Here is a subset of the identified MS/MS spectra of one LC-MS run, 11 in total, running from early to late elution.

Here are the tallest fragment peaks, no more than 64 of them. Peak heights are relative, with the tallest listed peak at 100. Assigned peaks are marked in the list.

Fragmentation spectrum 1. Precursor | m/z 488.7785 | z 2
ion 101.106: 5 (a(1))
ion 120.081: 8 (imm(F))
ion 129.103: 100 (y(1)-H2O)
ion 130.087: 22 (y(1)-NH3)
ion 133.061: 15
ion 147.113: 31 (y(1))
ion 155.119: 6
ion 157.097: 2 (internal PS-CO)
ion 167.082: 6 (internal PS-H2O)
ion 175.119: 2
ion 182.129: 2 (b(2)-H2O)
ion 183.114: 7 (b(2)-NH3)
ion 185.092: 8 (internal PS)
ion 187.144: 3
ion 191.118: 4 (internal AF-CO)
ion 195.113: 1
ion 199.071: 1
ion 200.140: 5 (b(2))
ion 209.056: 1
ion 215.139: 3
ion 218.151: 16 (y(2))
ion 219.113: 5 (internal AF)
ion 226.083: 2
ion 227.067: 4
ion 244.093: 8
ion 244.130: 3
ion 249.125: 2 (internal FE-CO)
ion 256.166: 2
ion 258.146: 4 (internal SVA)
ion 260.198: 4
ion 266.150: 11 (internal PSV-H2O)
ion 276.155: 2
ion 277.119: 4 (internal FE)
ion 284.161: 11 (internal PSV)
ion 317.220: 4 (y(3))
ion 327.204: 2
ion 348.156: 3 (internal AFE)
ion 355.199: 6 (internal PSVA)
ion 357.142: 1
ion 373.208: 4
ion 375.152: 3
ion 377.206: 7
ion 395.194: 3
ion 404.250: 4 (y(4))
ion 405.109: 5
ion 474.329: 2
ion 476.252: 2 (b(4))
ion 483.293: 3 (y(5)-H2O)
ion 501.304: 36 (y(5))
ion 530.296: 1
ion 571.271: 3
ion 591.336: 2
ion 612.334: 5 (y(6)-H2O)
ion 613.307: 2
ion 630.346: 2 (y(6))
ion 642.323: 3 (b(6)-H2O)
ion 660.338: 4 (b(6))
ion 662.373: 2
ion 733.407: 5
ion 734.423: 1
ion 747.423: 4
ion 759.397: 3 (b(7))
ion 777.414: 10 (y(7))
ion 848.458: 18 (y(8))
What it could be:
1) KAFEPSVAK (very strong)

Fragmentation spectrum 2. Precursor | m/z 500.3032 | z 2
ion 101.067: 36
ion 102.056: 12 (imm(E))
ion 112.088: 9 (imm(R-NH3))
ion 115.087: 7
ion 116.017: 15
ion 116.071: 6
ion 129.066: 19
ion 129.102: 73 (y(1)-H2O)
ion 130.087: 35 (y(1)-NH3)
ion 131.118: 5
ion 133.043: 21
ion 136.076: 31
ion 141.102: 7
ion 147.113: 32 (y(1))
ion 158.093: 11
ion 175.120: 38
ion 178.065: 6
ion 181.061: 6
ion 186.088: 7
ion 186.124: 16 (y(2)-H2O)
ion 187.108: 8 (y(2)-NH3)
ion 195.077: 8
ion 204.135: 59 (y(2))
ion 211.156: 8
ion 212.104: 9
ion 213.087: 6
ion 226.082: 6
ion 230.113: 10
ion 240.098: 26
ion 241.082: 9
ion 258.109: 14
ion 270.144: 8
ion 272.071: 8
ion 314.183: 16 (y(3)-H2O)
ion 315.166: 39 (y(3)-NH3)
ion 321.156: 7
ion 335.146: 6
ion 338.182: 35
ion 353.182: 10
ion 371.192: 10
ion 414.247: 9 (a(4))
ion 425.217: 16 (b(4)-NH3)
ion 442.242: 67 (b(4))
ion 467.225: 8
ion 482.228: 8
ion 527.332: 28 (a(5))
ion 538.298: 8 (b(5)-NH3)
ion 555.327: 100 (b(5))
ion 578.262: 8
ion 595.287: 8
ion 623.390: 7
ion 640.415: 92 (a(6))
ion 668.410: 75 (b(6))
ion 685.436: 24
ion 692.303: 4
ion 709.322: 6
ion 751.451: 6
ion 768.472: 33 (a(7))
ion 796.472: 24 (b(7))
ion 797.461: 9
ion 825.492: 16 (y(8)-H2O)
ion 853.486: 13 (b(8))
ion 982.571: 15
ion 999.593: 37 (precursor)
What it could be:
1) RVGELLQGK (very strong)

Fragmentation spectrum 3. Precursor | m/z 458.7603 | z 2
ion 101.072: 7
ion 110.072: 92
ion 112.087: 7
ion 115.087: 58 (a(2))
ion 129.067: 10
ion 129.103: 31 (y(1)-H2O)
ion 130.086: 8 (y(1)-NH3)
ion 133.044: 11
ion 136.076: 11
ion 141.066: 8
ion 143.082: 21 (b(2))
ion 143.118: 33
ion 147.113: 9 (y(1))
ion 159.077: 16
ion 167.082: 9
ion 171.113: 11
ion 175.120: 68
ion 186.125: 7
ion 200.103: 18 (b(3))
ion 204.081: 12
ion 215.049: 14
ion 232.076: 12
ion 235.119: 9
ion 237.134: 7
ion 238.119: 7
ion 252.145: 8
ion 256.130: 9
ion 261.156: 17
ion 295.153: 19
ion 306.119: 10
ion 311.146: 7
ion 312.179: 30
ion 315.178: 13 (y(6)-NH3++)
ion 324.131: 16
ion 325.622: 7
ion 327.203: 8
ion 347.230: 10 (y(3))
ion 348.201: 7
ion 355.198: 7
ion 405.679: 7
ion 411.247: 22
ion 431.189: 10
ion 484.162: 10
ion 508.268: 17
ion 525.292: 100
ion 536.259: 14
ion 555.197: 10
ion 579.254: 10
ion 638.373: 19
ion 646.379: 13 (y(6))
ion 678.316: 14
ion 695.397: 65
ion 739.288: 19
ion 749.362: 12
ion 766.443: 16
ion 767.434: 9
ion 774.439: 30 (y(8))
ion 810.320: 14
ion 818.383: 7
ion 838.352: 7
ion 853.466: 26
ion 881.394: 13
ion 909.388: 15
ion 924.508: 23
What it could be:
1) AAGAAEVSLK (very strong)
Likely also present: AC(cam)GEHPSAVASAGINVHR, charge 4, m/z 458.98; its peaks: 175.12 is y(1) | 232.08 is b(2) | 312.18 is y(2) | 411.25 is y(3) | 525.29 is y(4) | 555.20 is b(5) | 638.37 is y(5) | 695.40 is y(6) | 739.29 is b(7) | 810.32 is b(8) | 853.47 is y(8) | 909.39 is b(9) | 924.51 is y(9)

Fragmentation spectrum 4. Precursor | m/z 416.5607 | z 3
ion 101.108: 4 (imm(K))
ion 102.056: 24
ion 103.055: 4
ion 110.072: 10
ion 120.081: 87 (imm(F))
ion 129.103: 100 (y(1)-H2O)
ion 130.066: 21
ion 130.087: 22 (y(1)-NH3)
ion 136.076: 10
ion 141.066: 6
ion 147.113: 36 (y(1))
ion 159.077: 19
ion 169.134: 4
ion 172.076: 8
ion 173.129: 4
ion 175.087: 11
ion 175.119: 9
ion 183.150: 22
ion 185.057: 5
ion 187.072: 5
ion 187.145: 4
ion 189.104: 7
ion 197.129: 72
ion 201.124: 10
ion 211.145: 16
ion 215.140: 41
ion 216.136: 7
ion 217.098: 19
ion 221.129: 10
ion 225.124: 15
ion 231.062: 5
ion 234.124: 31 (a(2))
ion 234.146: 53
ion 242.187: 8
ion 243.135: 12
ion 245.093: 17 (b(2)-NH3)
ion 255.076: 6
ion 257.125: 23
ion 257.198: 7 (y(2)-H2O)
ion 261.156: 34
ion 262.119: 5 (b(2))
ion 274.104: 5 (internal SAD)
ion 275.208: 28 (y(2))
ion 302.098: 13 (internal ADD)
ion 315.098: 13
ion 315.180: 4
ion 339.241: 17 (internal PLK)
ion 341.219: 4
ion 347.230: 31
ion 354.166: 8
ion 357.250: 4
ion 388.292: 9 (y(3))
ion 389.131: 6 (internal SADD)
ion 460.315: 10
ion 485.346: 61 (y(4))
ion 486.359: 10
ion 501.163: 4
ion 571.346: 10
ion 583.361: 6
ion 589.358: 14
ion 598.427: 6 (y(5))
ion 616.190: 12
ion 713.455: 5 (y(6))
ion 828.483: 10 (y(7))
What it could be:
1) NFSADDIPLKK (very strong)

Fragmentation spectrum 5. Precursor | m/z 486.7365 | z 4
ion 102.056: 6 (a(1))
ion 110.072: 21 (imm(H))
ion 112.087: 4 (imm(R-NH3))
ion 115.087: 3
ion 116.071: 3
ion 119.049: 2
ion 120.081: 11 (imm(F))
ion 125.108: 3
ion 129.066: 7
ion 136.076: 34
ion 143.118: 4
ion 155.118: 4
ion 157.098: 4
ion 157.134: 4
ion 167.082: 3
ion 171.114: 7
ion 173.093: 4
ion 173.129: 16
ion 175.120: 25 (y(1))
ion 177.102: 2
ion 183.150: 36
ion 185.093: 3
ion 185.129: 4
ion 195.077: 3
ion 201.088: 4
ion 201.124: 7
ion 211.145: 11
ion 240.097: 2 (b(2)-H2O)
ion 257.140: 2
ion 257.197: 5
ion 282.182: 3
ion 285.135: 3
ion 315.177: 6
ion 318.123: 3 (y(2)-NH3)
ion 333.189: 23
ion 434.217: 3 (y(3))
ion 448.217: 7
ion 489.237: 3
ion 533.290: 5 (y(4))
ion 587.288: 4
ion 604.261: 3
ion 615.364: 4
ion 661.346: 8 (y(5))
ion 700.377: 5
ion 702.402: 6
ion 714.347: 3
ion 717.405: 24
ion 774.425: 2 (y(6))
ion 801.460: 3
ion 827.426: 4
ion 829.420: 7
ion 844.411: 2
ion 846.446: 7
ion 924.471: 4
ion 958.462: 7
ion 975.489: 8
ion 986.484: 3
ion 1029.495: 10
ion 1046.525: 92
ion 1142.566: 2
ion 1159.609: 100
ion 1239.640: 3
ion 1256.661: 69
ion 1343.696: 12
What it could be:
1) EQETFHFNHLQVVC(cam)R (strong)

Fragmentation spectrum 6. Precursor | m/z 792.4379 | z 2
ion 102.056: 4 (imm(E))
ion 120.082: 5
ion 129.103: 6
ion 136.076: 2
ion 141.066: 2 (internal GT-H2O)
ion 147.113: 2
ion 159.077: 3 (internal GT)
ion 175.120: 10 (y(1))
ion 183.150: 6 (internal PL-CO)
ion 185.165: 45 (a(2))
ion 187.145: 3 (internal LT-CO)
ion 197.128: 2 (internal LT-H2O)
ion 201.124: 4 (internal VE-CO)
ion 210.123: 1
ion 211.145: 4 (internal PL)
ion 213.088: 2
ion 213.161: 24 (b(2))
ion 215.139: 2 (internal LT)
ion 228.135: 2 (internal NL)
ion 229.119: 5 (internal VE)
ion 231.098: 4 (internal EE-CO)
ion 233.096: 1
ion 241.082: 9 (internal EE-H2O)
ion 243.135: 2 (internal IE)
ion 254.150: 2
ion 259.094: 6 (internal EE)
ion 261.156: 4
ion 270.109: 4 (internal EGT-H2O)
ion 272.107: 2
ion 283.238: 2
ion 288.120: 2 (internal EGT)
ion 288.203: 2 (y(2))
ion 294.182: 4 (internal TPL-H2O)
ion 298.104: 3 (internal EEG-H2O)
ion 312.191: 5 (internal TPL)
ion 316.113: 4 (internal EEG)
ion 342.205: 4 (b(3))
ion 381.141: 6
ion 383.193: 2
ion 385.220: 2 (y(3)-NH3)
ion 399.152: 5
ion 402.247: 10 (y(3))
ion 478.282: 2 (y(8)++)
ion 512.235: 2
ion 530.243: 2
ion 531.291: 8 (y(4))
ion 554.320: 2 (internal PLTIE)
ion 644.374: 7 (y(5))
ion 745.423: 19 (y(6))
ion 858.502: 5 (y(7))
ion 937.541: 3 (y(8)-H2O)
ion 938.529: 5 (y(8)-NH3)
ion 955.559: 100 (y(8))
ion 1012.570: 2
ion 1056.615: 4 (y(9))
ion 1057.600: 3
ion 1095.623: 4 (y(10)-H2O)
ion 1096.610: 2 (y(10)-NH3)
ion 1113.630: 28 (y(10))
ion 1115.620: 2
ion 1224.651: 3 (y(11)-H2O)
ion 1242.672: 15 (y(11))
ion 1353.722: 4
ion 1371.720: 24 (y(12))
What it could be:
1) LVEEGTPLTIENLR (very strong)

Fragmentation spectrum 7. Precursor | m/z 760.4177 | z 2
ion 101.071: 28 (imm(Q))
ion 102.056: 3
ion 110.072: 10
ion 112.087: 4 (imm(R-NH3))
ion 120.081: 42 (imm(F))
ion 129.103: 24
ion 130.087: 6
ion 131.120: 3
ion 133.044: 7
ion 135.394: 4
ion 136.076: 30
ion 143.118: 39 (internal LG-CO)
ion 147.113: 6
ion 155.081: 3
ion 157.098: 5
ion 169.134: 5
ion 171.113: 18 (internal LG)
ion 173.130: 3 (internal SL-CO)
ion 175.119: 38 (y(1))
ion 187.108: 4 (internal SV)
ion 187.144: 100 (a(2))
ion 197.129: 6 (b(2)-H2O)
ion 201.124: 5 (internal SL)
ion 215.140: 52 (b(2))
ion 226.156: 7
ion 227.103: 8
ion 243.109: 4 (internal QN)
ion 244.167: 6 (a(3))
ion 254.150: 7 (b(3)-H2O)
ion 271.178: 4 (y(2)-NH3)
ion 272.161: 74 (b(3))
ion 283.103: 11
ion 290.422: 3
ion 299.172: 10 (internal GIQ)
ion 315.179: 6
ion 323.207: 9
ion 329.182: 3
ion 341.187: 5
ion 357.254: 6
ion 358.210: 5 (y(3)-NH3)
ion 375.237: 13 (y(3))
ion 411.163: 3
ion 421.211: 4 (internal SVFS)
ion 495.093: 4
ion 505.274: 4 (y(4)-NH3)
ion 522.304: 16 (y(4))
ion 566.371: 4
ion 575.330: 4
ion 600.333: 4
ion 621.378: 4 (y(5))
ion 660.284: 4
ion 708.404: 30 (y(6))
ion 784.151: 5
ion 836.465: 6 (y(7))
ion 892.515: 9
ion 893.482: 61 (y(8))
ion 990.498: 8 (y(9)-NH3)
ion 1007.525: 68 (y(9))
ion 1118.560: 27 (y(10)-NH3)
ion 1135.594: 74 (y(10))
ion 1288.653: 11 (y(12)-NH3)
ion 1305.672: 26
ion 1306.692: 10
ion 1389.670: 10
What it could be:
1) TLGIQNGQSVFSLR (very strong)

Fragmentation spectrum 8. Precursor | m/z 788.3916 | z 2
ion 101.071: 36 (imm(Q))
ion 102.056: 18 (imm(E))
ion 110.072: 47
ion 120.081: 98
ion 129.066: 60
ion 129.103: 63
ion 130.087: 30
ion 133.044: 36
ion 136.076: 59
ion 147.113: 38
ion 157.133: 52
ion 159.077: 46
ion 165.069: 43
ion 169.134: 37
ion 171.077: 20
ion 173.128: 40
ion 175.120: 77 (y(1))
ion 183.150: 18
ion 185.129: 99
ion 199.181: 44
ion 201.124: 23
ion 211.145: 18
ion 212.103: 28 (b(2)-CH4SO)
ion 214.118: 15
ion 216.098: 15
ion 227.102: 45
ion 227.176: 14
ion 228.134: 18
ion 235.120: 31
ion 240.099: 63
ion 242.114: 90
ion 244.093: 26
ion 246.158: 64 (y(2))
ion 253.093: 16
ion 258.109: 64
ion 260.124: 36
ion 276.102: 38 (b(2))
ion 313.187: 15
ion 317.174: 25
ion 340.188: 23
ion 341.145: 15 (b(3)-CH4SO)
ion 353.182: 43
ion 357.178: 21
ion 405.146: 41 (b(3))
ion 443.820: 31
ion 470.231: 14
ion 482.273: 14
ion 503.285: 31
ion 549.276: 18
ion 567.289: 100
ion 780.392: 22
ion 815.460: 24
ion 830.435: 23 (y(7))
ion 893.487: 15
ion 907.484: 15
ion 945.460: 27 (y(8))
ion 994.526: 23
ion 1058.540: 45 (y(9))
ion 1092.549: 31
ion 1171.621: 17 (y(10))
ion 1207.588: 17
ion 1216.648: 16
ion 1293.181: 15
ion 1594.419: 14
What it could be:
1) M(ox)QEIIDLLENDAR (strong)

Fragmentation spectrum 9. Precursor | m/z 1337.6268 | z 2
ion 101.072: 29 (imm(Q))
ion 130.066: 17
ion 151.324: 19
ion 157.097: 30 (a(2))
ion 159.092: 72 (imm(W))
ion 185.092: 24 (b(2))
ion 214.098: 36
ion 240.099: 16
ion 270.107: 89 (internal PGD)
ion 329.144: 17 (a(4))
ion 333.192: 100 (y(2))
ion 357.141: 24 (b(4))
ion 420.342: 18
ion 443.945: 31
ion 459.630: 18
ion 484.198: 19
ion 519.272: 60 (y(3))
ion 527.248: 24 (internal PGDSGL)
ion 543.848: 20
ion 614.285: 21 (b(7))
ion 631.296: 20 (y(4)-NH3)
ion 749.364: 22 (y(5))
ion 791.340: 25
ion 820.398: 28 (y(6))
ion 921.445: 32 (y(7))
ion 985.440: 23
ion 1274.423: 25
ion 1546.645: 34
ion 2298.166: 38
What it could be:
1) SPGDSGLQQDAQIQQAETATEWWK (strong)

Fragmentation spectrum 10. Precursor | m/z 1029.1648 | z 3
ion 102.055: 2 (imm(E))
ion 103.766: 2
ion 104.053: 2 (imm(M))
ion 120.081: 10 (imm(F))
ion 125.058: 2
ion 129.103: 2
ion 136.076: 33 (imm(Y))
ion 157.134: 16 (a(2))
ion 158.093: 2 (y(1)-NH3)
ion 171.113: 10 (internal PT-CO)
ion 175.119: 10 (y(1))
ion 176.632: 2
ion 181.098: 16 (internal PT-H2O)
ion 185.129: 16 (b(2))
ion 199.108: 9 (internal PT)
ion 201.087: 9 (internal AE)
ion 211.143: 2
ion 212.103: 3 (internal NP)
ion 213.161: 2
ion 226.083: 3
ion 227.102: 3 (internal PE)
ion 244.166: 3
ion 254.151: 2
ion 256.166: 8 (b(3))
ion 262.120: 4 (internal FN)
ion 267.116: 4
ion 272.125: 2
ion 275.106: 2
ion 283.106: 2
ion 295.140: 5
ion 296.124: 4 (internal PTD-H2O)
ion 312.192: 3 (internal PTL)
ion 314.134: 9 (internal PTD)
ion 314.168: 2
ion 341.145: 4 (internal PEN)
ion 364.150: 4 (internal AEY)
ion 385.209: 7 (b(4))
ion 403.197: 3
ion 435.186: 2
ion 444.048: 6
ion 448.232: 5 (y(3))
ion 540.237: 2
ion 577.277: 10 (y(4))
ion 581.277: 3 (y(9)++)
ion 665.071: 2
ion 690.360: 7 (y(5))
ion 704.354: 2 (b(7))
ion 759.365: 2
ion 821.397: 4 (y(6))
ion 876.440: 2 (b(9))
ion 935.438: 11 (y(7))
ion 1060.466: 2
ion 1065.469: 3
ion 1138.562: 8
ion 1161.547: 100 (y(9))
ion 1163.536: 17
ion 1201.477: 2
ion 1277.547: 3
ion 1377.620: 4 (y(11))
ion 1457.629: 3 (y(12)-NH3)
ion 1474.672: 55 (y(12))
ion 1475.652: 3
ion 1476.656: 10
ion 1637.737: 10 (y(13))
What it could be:
1) ALAEYGVTAFNPTLYPTDPENMIEC(cam)IR (very strong)

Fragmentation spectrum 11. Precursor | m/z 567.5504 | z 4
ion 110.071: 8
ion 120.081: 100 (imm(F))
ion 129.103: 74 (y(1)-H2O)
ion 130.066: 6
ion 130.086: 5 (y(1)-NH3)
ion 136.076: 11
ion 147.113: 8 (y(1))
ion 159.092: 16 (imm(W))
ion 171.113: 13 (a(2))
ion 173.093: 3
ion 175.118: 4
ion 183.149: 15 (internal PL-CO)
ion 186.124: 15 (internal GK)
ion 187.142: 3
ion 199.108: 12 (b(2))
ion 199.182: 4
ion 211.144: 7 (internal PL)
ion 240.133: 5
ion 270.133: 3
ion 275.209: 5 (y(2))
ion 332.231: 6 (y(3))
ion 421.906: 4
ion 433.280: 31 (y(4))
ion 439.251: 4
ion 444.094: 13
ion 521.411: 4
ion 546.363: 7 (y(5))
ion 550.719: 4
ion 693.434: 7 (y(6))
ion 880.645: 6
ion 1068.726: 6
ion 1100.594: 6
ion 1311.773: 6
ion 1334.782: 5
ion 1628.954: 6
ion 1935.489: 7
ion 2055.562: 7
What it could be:
1) TPLLDTFEKWNNDFITGKK (strong)

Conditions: Recorded for this sample: material: cell pellet. Digestion protease: trypsin. Which instrument? Q Exactive.